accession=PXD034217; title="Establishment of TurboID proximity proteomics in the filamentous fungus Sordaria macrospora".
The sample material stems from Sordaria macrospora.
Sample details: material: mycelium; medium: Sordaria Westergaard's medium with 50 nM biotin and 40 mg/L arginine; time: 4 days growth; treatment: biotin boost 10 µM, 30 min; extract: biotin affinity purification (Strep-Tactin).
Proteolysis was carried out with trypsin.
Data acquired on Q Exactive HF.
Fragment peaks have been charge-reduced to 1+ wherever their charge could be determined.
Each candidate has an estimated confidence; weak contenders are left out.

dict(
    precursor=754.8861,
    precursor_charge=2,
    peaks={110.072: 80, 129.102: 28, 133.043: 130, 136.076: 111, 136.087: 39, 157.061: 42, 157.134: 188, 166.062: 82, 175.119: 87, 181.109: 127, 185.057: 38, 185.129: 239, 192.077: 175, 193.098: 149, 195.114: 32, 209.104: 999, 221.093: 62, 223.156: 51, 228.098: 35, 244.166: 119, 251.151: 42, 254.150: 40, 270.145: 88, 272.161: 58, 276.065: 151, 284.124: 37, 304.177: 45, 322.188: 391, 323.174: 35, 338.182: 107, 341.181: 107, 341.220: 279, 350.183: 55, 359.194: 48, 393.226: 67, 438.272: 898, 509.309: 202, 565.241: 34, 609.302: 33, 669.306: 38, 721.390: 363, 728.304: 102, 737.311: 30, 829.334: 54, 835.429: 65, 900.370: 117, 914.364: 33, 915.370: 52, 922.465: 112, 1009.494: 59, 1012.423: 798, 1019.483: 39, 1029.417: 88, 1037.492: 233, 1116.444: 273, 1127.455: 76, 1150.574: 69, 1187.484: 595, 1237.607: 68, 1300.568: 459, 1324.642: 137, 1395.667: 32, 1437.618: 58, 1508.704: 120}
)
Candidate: IASSLS[Formyl]SNPDAPPPK (confidence 0.90)
Modifications: formylation on S6 | Molecular formula: C65H105N17O24 | Error: +3.8 ppm | Explained intensity: 35% | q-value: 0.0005 | Protein match: BCAS2 protein (SMACR_03234, A0A8S8ZWN6) | Position in protein: 67-81 | Order not fixed by the main ion series: P9-D10, P14-K15
Ions assigned: 438.272 y4, 721.390 y7, 341.220 y3, 185.129 b2, 1037.492 y10, 509.309 y5, 157.134 a2, 1324.642 y13, 244.166 y2, 922.465 y9, 341.181 b4-H2O, 1150.574 y11, 1237.607 y12, 835.429 y8, 272.161 b3, 359.194 b4, 254.150 b3-H2O, 1019.483 y10-H2O, 284.124 int PDA, 1395.667 y14, 129.102 y1-H2O